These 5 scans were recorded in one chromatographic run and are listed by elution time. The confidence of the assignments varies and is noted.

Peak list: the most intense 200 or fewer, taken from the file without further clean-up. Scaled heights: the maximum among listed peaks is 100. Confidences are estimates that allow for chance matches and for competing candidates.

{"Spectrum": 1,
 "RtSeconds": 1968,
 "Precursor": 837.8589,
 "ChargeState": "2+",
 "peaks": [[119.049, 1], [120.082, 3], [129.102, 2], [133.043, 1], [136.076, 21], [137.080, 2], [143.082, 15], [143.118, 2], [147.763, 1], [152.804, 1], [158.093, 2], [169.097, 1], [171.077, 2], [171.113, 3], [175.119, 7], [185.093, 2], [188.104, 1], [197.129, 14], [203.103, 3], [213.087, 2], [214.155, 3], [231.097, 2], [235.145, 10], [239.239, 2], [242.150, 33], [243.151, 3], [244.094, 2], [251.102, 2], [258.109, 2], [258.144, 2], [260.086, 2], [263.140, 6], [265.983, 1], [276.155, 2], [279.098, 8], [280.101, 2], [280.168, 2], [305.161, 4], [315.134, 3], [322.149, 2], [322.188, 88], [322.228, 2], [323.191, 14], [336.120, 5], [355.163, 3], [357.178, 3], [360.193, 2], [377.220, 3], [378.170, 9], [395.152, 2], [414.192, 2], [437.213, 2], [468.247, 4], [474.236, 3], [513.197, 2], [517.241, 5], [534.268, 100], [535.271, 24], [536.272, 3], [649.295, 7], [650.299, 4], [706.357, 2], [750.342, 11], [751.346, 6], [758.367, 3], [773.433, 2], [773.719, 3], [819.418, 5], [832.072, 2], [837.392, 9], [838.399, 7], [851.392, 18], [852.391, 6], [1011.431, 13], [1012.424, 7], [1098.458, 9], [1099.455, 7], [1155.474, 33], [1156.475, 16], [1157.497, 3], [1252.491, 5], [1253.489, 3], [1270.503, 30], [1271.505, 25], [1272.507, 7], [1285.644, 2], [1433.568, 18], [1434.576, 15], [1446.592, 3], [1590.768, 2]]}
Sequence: AAVYDGSC(cam)TTDPDFR
Confidence: very strong
Peak identities:
  534.268 y(4)
  322.188 y(2)
  242.150 b(3)
  1155.474 y(10)
  1270.503 y(11)
  1271.505 y(11) 13C
  535.271 y(4) 13C
  136.076 immonium Y
  851.392 y(7)
  1433.568 y(12)
  1156.475 y(10) 13C
  143.082 b(2)
  1434.576 y(12) 13C
  323.191 y(2) 13C
  1011.431 y(8)
  750.342 y(6)
  235.145 internal VY-CO
  1098.458 y(9)
  279.098 internal YD
  175.119 y(1)
  1272.507 y(11) 13C2
  649.295 y(5)
  1099.455 y(9) 13C
  852.391 y(7) 13C
  263.140 internal VY
  751.346 y(6) 13C
  517.241 y(4)-NH3
  1252.491 y(11)-H2O
  336.120 internal YDG
  650.299 y(5) 13C
  305.161 y(2)-NH3
  203.103 internal TT
  1253.489 y(11)-H2O 13C
  120.082 immonium F
  171.113 internal AV
  536.272 y(4) 13C2
  214.155 a(3)
  243.151 b(3) 13C
  260.086 internal DGS
  437.213 y(3)
  143.118 internal AV-CO
  251.102 internal YD-CO
  185.093 internal DP-CO
  137.080 immonium Y 13C
  280.101 internal YD 13C
  158.093 y(1)-NH3
  213.087 internal DP
  133.043 immonium C(cam)

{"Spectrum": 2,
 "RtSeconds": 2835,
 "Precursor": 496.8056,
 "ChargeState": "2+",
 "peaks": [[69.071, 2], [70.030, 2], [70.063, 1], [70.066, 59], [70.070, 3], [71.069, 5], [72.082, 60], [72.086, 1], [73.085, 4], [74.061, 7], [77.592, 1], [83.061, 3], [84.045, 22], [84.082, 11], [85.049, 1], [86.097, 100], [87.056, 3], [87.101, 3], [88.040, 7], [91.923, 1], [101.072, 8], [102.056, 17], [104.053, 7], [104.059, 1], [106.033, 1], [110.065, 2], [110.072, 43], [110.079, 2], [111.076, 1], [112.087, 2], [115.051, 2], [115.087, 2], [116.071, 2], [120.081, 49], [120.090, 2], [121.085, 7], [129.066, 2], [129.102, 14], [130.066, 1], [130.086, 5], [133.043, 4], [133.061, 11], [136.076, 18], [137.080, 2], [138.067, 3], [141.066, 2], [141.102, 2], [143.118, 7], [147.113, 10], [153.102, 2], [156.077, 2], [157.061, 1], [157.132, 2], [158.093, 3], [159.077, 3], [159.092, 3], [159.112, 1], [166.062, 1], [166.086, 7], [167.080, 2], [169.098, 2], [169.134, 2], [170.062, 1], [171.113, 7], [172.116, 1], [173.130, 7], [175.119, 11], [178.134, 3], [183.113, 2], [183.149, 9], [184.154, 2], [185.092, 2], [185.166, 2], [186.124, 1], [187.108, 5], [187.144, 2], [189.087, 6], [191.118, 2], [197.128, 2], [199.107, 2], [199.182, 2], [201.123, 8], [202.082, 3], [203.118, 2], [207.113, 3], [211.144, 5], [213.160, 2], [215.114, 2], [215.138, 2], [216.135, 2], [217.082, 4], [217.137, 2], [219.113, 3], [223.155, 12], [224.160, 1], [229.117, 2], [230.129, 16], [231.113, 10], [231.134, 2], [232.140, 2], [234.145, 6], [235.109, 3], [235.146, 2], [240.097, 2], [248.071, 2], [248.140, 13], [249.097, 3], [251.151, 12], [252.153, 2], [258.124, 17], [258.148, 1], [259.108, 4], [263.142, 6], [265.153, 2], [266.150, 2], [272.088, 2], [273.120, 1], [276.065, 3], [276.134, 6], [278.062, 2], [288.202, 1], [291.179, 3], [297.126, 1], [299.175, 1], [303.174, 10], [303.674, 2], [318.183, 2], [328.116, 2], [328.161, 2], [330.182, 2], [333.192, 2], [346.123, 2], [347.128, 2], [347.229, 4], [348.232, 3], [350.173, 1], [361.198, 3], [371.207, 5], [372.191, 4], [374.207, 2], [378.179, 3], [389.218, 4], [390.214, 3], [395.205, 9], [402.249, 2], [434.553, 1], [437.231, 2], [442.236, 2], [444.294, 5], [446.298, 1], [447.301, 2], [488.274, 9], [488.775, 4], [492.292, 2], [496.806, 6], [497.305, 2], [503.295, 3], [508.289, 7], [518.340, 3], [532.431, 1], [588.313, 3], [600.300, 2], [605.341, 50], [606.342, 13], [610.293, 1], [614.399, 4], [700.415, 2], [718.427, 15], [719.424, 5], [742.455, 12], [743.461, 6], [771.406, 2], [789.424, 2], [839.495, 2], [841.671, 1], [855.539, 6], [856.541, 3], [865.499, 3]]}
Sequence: HLQLVNIR
Confidence: weak
Peak identities:
  86.097 immonium L/I
  72.082 immonium V
  110.072 immonium H
  84.045 immonium Q-NH3
  223.155 a(2)
  742.455 y(6)
  251.151 b(2)
  175.119 y(1)
  101.072 immonium Q
  743.461 y(6) 13C
  496.806 parent(2+)
  855.539 y(7)
  614.399 y(5)
  73.085 immonium V 13C
  856.541 y(7) 13C
  87.056 immonium N
  87.101 immonium L/I 13C
  158.093 y(1)-NH3
  361.198 b(3)-H2O
  497.305 parent(2+) 13C
  492.292 b(4)
  112.087 immonium R-NH3
  252.153 b(2) 13C
  402.249 y(3)
  111.076 immonium H 13C
  288.202 y(2)
  224.160 a(2) 13C
  85.049 immonium Q-NH3 13C

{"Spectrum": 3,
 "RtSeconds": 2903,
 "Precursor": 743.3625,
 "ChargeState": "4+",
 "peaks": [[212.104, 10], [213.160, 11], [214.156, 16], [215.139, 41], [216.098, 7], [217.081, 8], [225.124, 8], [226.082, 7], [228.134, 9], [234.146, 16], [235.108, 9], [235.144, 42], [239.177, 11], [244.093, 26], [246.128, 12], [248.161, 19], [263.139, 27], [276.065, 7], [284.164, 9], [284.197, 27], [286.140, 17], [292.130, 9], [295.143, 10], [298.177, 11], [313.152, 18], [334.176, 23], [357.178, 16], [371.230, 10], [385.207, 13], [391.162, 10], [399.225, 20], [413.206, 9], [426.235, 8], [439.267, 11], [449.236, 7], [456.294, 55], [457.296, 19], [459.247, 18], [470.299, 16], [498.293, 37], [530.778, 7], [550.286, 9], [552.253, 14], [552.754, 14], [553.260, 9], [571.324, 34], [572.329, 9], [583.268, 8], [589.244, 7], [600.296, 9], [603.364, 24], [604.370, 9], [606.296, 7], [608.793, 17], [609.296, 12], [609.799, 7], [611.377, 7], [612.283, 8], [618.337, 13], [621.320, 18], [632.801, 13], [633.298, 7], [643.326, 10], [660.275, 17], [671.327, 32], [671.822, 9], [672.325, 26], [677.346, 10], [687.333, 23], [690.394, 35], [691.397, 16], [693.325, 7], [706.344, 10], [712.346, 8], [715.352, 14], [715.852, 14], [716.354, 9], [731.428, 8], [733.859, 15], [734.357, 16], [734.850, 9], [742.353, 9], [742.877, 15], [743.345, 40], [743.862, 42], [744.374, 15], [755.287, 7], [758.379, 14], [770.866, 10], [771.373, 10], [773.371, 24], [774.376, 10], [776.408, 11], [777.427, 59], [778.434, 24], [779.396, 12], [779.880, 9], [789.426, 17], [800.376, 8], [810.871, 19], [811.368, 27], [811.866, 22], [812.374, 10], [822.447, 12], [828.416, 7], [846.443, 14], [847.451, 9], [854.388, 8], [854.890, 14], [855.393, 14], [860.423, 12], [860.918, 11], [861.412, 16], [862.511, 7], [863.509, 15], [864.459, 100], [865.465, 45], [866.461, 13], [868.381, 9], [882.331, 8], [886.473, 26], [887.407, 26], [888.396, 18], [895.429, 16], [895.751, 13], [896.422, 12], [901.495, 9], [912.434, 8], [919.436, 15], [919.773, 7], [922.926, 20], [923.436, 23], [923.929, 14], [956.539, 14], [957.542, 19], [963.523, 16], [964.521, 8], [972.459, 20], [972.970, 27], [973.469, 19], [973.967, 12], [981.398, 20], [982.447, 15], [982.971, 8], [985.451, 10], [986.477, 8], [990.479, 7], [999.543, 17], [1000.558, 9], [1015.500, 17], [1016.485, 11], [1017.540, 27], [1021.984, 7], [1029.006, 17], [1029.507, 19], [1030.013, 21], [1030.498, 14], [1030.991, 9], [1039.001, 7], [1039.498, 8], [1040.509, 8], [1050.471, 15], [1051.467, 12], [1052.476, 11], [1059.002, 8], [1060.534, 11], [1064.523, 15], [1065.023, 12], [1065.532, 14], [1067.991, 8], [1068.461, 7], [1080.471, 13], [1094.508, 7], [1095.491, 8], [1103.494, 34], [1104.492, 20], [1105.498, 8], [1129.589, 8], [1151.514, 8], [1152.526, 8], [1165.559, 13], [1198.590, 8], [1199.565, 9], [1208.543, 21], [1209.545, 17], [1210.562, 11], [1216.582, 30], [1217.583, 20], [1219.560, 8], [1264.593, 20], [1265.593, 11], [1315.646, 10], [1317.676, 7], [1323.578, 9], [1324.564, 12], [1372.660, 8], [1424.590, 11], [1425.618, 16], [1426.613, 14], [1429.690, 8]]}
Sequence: AASTINEFGPGTTYQNVISEEHATSSQK selected as M+3
Confidence: strong
Peak identities:
  1103.494 y(10)
  1216.582 y(11)
  687.333 b(7)
  1217.583 y(11) 13C
  1104.492 y(10) 13C
  313.152 b(4)-H2O
  621.320 y(6)
  608.793 y(11)(2+)
  715.352 y(13)(2+)
  552.253 y(10)(2+)
  715.852 y(13)(2+) 13C
  758.379 y(7)
  552.754 y(10)(2+) 13C
  609.296 y(11)(2+) 13C
  706.344 y(13)-H2O(2+)
  771.373 y(14)-NH3(2+) 13C
  1315.646 y(12)
  212.104 b(3)-H2O
  770.866 y(14)-NH3(2+)
  550.286 y(5)
  716.354 y(13)(2+) 13C2
  553.260 y(10)(2+) 13C2
  1199.565 y(11)-NH3
  1429.690 y(13)
  225.124 y(4)(2+)
  426.235 b(5)-H2O
  1105.498 y(10) 13C2
  1039.498 y(19)(2+) 13C
  1059.002 y(20)-NH3(2+)
  609.799 y(11)(2+) 13C2
  449.236 y(4)
  1039.001 y(19)(2+)
  990.479 y(18)(2+)

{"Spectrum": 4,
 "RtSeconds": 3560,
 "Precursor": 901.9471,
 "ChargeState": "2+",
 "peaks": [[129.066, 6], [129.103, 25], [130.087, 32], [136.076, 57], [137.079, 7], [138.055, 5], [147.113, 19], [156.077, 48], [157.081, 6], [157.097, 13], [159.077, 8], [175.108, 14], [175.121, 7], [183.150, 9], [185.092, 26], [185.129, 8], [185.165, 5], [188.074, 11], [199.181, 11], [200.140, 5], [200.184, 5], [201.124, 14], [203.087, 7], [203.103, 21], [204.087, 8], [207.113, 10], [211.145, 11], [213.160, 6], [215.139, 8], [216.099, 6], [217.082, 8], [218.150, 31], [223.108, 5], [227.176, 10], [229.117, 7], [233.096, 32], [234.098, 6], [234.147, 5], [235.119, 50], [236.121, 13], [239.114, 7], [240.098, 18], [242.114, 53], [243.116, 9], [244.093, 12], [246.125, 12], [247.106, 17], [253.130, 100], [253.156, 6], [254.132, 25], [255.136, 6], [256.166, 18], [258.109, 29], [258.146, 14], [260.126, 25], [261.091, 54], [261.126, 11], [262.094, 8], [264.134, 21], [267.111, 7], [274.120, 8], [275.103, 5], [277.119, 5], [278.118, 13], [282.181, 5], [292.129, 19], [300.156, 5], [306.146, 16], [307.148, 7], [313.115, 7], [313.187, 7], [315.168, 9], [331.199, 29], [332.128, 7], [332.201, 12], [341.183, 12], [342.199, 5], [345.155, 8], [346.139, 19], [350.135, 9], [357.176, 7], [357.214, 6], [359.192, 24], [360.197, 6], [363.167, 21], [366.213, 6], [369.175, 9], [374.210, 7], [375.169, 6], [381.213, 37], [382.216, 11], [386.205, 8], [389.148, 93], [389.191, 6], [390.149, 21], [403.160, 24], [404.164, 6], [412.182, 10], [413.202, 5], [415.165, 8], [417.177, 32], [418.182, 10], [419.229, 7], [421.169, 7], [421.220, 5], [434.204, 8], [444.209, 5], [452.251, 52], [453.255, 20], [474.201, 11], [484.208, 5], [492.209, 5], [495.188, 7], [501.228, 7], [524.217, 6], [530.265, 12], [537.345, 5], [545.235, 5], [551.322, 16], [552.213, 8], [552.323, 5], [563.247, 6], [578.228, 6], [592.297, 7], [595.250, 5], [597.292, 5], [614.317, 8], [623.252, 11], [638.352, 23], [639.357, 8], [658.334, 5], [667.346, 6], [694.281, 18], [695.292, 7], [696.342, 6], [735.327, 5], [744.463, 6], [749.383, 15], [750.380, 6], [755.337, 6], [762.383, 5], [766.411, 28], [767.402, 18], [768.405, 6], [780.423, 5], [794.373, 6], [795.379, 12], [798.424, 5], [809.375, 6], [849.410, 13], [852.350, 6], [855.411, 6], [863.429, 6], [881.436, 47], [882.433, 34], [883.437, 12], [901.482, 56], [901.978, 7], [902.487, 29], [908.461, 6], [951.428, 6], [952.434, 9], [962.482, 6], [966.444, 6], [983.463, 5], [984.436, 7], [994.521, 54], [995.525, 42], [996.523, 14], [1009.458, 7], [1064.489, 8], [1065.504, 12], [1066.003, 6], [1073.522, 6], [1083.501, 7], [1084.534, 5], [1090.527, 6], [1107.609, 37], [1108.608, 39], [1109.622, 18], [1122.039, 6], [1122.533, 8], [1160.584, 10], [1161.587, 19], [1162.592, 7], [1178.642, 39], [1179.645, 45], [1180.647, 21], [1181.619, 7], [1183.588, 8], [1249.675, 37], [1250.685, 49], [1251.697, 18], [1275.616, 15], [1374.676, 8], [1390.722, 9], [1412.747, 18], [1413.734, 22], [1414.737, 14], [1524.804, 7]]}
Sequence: MEQYAALIDQSVAYAK selected as M+2
Confidence: very strong
Peak identities:
  389.148 b(3)
  136.076 immonium Y
  994.521 y(9)
  261.091 b(2)
  452.251 y(4)
  1250.685 y(12) 13C
  881.436 y(8)
  1179.645 y(11) 13C
  995.525 y(9) 13C
  1178.642 y(11)
  1108.608 y(10) 13C
  381.213 y(3)
  1249.675 y(12)
  1107.609 y(10)
  882.433 y(8) 13C
  233.096 a(2)
  130.087 y(1)-NH3
  218.150 y(2)
  766.411 y(7)
  129.103 y(1)-H2O
  638.352 y(6)
  363.167 internal QYA
  1180.647 y(11) 13C2
  390.149 b(3) 13C
  453.255 y(4) 13C
  147.113 y(1)
  1251.697 y(12) 13C2
  694.281 b(6)
  256.166 internal AAL
  1412.747 y(13)
  306.146 internal YAA
  551.322 y(5)
  749.383 y(7)-NH3
  258.146 internal SVA
  996.523 y(9) 13C2
  201.124 y(2)-NH3
  883.437 y(8) 13C2
  623.252 b(5)
  382.216 y(3) 13C
  315.168 internal QSV
  262.094 b(2) 13C
  434.204 internal QYAA
  552.213 b(4)
  639.357 y(6) 13C
  386.205 internal QSVA
  357.176 internal IDQ
  137.079 immonium Y 13C
  307.148 internal YAA 13C
  419.229 internal YAAL
  234.098 a(2) 13C
  524.217 a(4)
  750.380 y(7)-NH3 13C
  863.429 y(8)-H2O
  200.140 y(2)-H2O
  492.209 internal EQYA
  444.209 internal IDQS
  552.323 y(5) 13C

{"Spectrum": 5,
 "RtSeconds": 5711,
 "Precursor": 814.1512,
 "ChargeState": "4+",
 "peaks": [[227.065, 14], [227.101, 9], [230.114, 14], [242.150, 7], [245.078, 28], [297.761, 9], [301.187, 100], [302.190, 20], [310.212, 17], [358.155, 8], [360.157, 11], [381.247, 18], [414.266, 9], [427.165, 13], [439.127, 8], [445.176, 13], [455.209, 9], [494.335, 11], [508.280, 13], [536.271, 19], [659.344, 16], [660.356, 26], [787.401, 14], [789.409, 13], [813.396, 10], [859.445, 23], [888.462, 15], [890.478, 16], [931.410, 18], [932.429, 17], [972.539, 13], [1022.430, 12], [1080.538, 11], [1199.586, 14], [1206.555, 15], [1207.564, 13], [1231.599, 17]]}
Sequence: EDLPVLAIDSFQHMYLFPDMTQMNIPGK selected as M+3
Confidence: strong
Peak identities:
  301.187 y(3)
  245.078 b(2)
  302.190 y(3) 13C
  536.271 b(5)-H2O
  381.247 internal PVLA
  310.212 internal LPV
  1231.599 y(11)
  659.344 y(6)
  888.462 y(8)
  787.401 y(7)
  227.065 b(2)-H2O
  455.209 b(4)
  414.266 y(4)
  358.155 b(3)

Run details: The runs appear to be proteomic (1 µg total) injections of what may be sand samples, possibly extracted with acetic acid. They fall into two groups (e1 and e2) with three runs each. Digested with trypsin. Acquired with HCD fragmentation.